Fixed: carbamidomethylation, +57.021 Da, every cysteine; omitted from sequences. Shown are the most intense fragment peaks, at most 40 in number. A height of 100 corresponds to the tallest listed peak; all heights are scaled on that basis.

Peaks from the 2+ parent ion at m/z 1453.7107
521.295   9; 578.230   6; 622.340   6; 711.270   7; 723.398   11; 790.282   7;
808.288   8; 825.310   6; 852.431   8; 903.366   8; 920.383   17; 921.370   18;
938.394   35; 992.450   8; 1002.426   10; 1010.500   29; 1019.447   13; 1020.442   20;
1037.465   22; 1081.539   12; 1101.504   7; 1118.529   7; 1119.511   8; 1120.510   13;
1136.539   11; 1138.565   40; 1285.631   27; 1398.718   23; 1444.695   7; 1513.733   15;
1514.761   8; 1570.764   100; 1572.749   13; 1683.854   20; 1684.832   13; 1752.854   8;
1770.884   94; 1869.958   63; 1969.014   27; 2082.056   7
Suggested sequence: SEFTMDNLVVSIGDLFGAGTETTSSTVK
ID confidence: very high, 99%
Mods: none
Molecular formula: C125H200N30O47S
Theoretical neutral mass: 2905.3903 Da
Matched intensity: 88%
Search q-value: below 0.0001
Species: Mus musculus
Measured neutral mass: 2905.407 Da
Order not fixed by the main ion series: S1-D6, G19-T20, S24-K28
Explained peaks: y5 = 521.295, y6 = 622.340, y7 = 723.398, y8 = 852.431, y10 = 1010.500, y11 = 1081.539, y12 = 1138.565, y13 = 1285.631, y14 = 1398.718, y15 = 1513.733, y16 = 1570.764, y17 = 1683.854, y18 = 1770.884, y19 = 1869.958, y20 = 1969.014, b6 = 711.270, b7 = 825.310, b8 = 938.394, b9 = 1037.465, b10 = 1136.539, y18-H2O = 1752.854, b5-H2O = 578.230, b7-NH3 = 808.288, b8-H2O = 920.383, b8-NH3 = 921.370, b9-H2O = 1019.447, b9-NH3 = 1020.442, b10-H2O = 1118.529, b10-NH3 = 1119.511, precursor-H2O++ = 1444.695

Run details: The origin of the sample is Mus musculus. Recorded for this sample: material: primary hepatocytes; genotype: liver-specific Cluh knockout. Digest: trypsin. Setup: Q Exactive, HCD.